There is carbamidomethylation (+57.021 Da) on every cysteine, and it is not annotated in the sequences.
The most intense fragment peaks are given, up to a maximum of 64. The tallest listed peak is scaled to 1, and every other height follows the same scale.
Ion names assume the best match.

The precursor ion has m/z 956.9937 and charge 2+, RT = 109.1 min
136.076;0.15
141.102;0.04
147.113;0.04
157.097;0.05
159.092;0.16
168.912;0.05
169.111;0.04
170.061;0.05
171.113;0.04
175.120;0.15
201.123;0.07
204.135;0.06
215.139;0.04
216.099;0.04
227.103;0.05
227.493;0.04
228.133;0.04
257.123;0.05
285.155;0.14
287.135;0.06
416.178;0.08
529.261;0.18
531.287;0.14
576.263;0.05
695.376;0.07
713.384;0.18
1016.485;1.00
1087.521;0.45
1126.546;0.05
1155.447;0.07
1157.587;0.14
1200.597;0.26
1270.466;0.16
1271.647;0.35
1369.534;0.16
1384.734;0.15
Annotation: {"175.120": "y1+ +R", "531.287": "y4+ +NLE", "1016.485": "y9+", "1087.521": "y10+ +A", "1200.597": "y11+ +L", "1271.647": "y12+ +A", "1384.734": "y13+ +L", "216.099": "b3+ +TGG", "287.135": "b4+ +A", "416.178": "b5+ +E", "529.261": "b6+ +L", "713.384": "b8+ +LA", "695.376": "b8-H2O+", "228.133": "internal NL"}
Peptide: TGGAELLALAPAMADNLER
Estimated confidence: near certain, 99%
Chemical formula: C81H137N23O28S | Monoisotopic mass: 1911.9724 Da | Error: +0.2 ppm | Intensity explained: 65%

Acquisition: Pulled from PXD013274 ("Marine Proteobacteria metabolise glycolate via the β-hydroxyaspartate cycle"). organism=Paracoccus denitrificans PD1222. Sample conditions: strain: PD1222; material: cells; time: mid-exponential phase; extract: SDS lysate, tryptic peptides (SP3). Digestion enzyme: trypsin. The peptides were measured on Q Exactive.